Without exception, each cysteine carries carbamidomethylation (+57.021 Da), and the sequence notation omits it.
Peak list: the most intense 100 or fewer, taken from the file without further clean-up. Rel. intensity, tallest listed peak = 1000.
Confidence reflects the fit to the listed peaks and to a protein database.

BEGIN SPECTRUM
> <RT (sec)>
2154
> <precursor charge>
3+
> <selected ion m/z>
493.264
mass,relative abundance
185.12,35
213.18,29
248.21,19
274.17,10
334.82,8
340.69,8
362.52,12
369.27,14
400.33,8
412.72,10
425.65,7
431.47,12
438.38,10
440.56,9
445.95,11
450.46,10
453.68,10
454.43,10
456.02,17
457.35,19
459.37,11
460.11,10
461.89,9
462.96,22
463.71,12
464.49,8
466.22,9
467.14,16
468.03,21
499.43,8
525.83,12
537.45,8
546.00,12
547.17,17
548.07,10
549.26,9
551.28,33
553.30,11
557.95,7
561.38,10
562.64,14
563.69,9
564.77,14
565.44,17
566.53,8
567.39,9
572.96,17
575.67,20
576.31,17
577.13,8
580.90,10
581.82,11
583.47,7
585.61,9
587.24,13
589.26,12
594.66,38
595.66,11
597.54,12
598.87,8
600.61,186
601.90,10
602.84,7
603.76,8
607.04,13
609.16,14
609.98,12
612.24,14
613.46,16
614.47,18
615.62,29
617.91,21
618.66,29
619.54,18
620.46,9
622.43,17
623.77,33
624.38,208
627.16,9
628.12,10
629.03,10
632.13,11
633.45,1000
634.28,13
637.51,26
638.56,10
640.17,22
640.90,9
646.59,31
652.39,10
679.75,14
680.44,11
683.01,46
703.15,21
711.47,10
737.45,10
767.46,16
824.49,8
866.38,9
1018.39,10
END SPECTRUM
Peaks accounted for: 551.28 is y5, 633.45 is y12²⁺, 683.01 is y13²⁺, 213.18 is b2, 624.38 is y12-H2O²⁺, 185.12 is a2
Ranked matches: {"LVDGKVVSETSDTK": "99%"}
PTMs: none
Explained intensity: 49%
Bond coverage: 3 of 13
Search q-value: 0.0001
From protein: KRT18 protein (KRT18, A6H7D3)
Location: 425-438
Measured neutral mass: 1476.770 Da

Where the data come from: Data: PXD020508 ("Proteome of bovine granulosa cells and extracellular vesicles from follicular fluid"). Source species: Bos taurus. Experimental condition: material: granulosa cells; setting: small antral follicles 3-6 mm; extract: SDS-PAGE 10 bands, in-gel trypsin digest. Protein cleavage by trypsin. The instrument used was LTQ Orbitrap Velos. Fragment tolerance: 0.5 m/z.